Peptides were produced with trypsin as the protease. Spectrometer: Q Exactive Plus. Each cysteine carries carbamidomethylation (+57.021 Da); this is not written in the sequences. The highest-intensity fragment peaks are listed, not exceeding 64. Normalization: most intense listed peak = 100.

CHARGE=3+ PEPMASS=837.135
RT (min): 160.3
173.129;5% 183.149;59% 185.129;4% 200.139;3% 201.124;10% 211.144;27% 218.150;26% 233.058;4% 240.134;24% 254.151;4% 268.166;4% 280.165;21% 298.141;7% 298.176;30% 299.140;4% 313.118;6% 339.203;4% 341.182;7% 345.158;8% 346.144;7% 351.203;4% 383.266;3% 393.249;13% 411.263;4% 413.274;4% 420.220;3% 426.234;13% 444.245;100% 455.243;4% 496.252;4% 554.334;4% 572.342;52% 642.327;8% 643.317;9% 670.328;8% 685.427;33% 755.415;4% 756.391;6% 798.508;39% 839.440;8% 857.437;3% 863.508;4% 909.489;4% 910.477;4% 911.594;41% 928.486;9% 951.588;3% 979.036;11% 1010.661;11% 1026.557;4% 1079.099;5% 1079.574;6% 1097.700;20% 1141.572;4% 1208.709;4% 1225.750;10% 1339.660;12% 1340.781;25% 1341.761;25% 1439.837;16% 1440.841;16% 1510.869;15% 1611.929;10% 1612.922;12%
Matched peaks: no assignments
Best candidate: not identified